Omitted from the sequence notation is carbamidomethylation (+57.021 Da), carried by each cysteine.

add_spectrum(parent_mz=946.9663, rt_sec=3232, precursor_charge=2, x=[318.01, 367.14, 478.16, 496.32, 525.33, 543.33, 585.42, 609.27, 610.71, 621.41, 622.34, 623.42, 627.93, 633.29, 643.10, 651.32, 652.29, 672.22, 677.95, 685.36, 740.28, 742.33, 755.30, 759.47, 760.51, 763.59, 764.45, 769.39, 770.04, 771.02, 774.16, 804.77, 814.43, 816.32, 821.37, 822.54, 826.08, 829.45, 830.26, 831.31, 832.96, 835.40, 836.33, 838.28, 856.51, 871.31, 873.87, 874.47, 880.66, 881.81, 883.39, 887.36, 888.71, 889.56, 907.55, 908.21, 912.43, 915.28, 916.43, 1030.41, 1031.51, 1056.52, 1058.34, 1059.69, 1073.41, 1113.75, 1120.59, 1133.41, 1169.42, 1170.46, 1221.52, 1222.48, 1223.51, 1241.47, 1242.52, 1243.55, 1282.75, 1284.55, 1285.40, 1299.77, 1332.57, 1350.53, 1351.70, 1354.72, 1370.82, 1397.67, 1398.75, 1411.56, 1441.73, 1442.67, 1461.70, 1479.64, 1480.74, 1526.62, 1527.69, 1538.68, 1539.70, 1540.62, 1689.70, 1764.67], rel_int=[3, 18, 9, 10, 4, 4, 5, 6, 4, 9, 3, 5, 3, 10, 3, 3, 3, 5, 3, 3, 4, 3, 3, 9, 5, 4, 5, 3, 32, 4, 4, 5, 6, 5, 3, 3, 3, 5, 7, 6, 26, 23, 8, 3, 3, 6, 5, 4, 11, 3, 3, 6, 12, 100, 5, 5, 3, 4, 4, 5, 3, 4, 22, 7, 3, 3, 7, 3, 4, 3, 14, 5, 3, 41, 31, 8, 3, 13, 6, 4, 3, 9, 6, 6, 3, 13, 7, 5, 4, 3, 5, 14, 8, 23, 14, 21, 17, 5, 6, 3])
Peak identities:
| m/z | ion |
|---|---|
| 367.14 | y3 |
| 496.32 | y4 |
| 609.27 | y5 |
| 835.40 | y7 |
| 1120.59 | y9 |
| 1221.52 | y10 |
| 1350.53 | y11 |
| 1479.64 | y12 |
| 740.28 | y12++ |
| 832.96 | y14++ |
| 889.56 | y15++ |
| 543.33 | b5 |
| 672.22 | b6 |
| 1058.34 | b9 |
| 1284.55 | b11 |
| 1397.67 | b12 |
| 1526.62 | b13 |
| 1689.70 | b14 |
| 478.16 | y4-H2O |
| 1332.57 | y11-H2O |
| 1461.70 | y12-H2O |
| 880.66 | y15-H2O++ |
| 525.33 | b5-H2O |
| 755.30 | b7-H2O |
| 912.43 | b8-NH3 |
| 836.33 | y7 iso1 |
| 1222.48 | y10 iso1 |
| 1285.40 | b11 iso1 |
| 1351.70 | y11 iso1 |
| 1398.75 | b12 iso1 |
| 1480.74 | y12 iso1 |
| 1527.69 | b13 iso1 |
Peptide: DIGKEETREPEIEYGK [0.99]
Precursor mass error: +0.9 ppm; Share of listed intensity explained: 49%; Bond coverage: 11 of 15; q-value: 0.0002; Protein match: L-2-aminoadipate reductase (lys1, P40976); Residues: 965-980; Residues whose order the peaks leave open: G3-K4, R8-E9, P10-E11, G15-K16

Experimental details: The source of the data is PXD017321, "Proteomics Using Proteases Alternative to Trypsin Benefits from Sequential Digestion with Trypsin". Sample organism: Schizosaccharomyces pombe OY26. Conditions of this sample: strain: oy26; material: whole cell lysate; extract: in-gel digest with AspN. Protease used: Asp-N. Fragmentation by CID; spectra measured on LTQ Orbitrap Elite. Fragment masses are of low resolution, good to about 0.5 m/z.